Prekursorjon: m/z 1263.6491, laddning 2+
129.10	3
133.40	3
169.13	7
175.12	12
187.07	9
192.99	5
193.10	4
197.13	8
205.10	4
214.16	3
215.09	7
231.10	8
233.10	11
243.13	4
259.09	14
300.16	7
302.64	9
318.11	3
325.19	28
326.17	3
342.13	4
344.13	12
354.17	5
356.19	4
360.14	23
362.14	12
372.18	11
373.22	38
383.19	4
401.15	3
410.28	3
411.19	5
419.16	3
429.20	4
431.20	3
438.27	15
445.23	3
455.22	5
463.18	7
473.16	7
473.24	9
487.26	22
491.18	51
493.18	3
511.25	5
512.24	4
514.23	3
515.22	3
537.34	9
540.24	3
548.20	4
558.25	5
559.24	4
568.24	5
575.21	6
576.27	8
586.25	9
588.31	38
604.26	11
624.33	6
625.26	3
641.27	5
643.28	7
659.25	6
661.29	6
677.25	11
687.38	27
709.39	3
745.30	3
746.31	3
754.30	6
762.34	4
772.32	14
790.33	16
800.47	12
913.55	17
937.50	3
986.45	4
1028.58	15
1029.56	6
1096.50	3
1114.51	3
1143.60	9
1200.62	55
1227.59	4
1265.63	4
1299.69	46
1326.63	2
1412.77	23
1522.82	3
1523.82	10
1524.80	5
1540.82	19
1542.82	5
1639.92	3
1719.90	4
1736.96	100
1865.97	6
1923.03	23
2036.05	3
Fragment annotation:
ion	m/z
y1	175.12
y3	373.22
y4	487.26
y5	588.31
y6	687.38
y7	800.47
y8	913.55
y9	1028.58
y10	1143.60
y11	1200.62
y12	1299.69
y13	1412.77
y14	1540.82
y15	1639.92
y16	1736.96
y18	1923.03
b2	233.10
b3	362.14
b4	491.18
b5	604.26
b6	661.29
b7	790.33
b9	986.45
b10	1114.51
b11	1227.59
y3-NH3	356.19
y14-H2O	1522.82
y14-NH3	1523.82
b2-H2O	215.09
b3-H2O	344.13
b5-H2O	586.25
b6-H2O	643.28
b7-H2O	772.32
b10-H2O	1096.50
a2	205.10
a4	463.18
a5	576.27
a7	762.34
internal PV-CO	169.13
internal GE	187.07
internal PV	197.13
internal TE	231.10
internal EI	243.13
internal EE	259.09
internal EIG	300.16
internal PVQ	325.19
internal EPV	326.17
internal TEE-H2O	342.13
internal EEI-H2O	354.17
internal TEE	360.14
internal EEI	372.18
internal GEPV	383.19
internal EEIG	429.20
internal PVQI	438.27
internal PVQIV	537.34
Interpretation: MTEEIGEPVQIVGDDLLVTNPTR
Confidence: almost certain, 99%
PTMs: none
Bond coverage: 20 of 22
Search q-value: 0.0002
Residues whose order the peaks leave open: M1-T2, P21-T22

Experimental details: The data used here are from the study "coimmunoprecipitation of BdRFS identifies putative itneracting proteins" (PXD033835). Derived from Brachypodium distachyon. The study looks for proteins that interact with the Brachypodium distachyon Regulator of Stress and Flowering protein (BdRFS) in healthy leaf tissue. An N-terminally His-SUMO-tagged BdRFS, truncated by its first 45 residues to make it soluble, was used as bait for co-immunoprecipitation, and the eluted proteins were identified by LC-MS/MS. The sample: material: leaf; health: healthy; extract: co-immunoprecipitation eluate, in-gel trypsin digest. Cleaved with trypsin. Instrument: Q Exactive HF; fragmentation: HCD.